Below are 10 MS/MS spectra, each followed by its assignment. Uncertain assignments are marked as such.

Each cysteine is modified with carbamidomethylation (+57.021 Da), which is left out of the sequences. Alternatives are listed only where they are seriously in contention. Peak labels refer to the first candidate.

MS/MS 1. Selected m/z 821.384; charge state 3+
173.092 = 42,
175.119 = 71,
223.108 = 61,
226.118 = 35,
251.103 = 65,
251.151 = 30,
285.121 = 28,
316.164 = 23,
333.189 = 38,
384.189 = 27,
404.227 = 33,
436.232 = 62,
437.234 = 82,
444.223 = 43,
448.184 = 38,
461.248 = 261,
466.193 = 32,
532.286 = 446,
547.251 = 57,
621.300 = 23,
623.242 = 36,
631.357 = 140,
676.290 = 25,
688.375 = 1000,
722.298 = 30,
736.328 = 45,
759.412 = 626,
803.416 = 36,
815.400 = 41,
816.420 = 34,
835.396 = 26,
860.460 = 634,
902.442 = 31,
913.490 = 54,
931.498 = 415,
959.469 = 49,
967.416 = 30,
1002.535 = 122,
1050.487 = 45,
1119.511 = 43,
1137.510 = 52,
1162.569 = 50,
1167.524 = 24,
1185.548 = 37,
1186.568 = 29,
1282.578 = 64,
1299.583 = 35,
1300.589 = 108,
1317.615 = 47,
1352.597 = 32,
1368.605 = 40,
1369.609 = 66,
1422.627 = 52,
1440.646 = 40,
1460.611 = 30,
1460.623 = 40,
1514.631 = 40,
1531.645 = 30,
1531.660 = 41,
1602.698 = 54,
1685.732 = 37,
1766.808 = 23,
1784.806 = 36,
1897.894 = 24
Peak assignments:
- y8+, 688.38
- y10+, 860.46
- y9+, 759.41
- y6+, 532.29
- y11+, 931.50
- y5+, 461.25
- y7+, 631.36
- y12+, 1002.54
- b12+, 1300.59
- y1+, 175.12
- b2+, 251.10
- b12-H2O+, 1282.58
- a2+, 223.11
- b5-H2O+, 547.25
- b15+, 1602.70
- y11-H2O+, 913.49
- y13+, 1162.57
- b9+, 959.47
- y5-NH3+, 444.22
- internal-AT, 173.09
- b7+, 815.40
- b14-NH3+, 1514.63
- b4-H2O+, 448.18
- y3+, 333.19
- b16-H2O+, 1685.73
- b11+, 1185.55
- y19+, 1784.81
- y4+, 404.23
- b4+, 466.19
- b8+, 902.44
- b13-NH3++, 722.30
- b13+, 1460.61
- b14+, 1531.65
- internal-LH, 251.15
- y20+, 1897.89
- y19-H2O+, 1766.81
- y3-NH3+, 316.16
Suggested sequence: YSNTVLHSGPEDCAATAGVAGAGTR
Certainty: 99%
Chemical formula: C101H160N32O38S

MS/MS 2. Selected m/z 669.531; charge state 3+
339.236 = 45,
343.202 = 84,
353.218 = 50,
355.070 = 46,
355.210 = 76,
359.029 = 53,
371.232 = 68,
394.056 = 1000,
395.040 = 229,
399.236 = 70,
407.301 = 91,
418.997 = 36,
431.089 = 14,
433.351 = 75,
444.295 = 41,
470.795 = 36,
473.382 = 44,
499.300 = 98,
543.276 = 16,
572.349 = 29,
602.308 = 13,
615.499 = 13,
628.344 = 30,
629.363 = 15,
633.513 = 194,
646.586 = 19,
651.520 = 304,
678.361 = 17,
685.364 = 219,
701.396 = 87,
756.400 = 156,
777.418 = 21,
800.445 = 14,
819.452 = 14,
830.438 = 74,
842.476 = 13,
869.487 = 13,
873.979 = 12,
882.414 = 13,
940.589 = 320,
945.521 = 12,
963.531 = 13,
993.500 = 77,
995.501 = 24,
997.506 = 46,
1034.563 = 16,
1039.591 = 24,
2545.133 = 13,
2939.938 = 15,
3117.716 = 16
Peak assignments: none made
Suggested sequence: no reliable match

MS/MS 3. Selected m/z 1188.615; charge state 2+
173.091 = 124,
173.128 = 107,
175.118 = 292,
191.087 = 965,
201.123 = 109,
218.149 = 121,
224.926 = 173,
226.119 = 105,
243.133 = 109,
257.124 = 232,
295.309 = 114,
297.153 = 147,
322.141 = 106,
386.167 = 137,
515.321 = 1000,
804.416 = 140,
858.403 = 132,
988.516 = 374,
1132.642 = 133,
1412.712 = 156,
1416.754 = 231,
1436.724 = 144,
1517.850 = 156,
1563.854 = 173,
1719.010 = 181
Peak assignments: none made
Suggested sequence: not identified

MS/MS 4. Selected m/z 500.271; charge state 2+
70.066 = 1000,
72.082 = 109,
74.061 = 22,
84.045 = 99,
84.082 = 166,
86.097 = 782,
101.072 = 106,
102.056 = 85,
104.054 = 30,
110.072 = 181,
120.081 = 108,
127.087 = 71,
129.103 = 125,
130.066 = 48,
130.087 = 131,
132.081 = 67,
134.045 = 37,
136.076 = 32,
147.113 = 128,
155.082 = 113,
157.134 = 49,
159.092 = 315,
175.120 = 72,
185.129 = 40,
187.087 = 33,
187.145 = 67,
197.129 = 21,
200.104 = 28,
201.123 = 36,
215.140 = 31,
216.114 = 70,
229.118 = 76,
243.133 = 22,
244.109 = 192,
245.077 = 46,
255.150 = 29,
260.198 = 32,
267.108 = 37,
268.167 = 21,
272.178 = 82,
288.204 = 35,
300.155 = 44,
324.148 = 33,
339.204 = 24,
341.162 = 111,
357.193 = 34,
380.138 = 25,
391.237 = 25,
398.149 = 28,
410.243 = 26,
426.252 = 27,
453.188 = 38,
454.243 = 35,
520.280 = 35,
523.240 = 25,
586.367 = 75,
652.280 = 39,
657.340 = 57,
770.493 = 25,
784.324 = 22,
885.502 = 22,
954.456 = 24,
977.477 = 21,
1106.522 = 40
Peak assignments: none made
Suggested sequence: unidentified

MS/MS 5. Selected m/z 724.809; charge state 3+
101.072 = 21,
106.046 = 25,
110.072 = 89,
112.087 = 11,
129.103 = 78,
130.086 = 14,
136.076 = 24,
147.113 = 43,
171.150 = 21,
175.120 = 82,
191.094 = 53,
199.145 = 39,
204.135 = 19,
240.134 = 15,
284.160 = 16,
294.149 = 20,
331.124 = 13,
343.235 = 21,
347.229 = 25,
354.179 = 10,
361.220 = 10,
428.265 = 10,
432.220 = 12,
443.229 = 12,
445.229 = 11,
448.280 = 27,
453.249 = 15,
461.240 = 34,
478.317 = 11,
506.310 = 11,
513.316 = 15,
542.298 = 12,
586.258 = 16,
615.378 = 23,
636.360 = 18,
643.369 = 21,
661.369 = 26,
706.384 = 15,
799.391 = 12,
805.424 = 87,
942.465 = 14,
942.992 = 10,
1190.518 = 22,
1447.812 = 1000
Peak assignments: none made
Suggested sequence: unknown

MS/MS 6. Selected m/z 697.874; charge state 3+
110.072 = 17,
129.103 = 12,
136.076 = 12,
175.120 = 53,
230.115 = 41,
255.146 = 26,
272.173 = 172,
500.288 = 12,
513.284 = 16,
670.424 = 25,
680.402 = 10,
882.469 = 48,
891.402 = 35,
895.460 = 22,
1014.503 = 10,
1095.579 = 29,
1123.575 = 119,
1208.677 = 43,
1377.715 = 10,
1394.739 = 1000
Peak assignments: none made
Suggested sequence: not identified

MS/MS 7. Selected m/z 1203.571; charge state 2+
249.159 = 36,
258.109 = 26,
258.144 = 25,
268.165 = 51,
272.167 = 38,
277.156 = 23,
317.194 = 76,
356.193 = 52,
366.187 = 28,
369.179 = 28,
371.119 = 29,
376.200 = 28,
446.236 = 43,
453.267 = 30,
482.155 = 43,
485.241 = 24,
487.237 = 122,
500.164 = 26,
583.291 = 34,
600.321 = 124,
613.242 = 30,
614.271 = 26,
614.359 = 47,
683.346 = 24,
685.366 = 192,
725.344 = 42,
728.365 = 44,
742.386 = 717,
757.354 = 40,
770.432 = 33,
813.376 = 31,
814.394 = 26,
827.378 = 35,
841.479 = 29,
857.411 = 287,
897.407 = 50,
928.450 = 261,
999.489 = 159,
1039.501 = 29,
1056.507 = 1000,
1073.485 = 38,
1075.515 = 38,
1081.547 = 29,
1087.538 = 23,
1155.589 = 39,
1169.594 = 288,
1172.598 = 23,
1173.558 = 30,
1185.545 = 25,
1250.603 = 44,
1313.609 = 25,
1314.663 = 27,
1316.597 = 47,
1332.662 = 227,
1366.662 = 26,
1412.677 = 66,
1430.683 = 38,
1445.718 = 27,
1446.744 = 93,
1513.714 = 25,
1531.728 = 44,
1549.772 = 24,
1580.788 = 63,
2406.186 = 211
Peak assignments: none made
Suggested sequence: no peptide assigned

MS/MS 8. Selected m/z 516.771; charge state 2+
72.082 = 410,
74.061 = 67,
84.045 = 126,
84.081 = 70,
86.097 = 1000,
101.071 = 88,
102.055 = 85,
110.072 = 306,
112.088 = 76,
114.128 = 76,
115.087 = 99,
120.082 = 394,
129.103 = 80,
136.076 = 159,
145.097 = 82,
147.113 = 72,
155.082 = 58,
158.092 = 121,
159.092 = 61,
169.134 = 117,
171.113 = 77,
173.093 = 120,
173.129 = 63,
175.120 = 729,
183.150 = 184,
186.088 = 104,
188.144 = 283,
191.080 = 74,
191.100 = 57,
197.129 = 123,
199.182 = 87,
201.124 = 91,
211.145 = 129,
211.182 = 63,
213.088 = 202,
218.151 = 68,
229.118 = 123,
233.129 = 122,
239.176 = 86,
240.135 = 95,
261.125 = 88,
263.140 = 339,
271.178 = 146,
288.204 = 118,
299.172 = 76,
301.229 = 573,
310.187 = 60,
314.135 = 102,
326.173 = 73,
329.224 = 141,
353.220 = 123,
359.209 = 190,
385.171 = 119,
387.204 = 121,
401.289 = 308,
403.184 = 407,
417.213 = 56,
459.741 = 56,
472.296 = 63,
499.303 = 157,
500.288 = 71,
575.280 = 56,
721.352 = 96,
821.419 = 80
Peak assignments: none made
Suggested sequence: no confident match

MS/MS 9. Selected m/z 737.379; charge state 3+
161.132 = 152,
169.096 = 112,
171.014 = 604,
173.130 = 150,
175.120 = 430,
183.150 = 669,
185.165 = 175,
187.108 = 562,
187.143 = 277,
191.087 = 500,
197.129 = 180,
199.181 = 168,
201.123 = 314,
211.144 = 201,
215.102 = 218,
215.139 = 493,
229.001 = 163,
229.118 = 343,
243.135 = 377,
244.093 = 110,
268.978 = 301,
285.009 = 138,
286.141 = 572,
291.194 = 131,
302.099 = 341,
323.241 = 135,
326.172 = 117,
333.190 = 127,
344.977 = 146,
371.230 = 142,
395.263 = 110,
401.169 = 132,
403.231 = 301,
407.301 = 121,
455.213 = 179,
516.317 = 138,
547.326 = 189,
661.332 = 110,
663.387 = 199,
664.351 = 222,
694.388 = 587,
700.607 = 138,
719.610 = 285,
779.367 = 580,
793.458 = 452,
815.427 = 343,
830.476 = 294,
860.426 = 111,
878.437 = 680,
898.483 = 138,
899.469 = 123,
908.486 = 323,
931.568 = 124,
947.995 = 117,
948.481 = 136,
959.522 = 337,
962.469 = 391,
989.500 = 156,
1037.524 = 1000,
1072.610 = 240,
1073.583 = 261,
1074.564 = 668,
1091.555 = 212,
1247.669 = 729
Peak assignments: none made
Suggested sequence: unidentified

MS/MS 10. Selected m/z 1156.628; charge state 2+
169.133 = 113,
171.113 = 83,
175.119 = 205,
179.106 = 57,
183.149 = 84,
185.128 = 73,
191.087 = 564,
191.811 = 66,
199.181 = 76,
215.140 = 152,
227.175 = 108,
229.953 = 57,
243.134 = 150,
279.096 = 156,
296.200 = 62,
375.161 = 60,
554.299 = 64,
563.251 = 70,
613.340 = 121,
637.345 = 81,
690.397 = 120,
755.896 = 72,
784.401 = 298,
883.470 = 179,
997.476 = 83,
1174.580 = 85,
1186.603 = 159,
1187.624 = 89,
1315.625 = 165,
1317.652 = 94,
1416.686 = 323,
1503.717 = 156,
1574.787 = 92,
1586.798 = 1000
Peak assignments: none made
Suggested sequence: no peptide assigned

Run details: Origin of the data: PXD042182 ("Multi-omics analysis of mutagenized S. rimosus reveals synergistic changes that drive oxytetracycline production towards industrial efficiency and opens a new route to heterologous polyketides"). This one is from Streptomyces rimosus subsp. rimosus. Enzyme used for proteolysis: trypsin. The measurements were made on Q Exactive HF. Processing: isotope clusters collapsed and converted to charge 1; other peaks left as measured.